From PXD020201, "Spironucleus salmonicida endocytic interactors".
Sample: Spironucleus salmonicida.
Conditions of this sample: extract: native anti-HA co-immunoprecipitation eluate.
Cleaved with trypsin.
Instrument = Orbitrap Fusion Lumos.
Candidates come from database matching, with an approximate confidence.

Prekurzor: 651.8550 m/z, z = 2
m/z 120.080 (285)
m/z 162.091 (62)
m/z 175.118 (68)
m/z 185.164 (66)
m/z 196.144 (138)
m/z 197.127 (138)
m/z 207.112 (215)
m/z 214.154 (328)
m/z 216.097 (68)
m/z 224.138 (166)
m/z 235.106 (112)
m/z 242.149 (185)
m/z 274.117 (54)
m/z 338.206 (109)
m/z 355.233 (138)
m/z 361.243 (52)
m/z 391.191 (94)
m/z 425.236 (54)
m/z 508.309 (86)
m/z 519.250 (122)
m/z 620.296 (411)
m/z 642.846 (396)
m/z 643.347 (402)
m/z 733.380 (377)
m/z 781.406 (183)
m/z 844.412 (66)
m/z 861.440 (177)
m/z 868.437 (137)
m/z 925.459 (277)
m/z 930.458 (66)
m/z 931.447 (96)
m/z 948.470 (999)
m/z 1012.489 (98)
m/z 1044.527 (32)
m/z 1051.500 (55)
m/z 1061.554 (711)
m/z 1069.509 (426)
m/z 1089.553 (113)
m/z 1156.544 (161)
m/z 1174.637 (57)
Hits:
#1 QLISQLTQSER, high
Modified residues: none; Calculated monoisotopic mass: 1301.6939 Da; Intensity explained: 66%; Protein: Dynein regulatory complex protein 10 (SS50377_10201, V6LYV3)
Peak labels: 948.470 (y8) | 1061.554 (y9) | 620.296 (y5) | 643.347 (precursor-18(2+)+i) | 642.846 (precursor-18(2+)) | 733.380 (y6) | 214.154 (a2) | 242.149 (b2) | 861.440 (y7) | 224.138 (b2-18) | 355.233 (b3) | 519.250 (y4) | 338.206 (b3-17) | 931.447 (y8-17) | 391.191 (y3) | 216.097 (int SQ) | 175.118 (y1) | 930.458 (y8-18) | 844.412 (y7-17) | 1174.637 (y10) | 425.236 (b4-17) | 1044.527 (y9-17)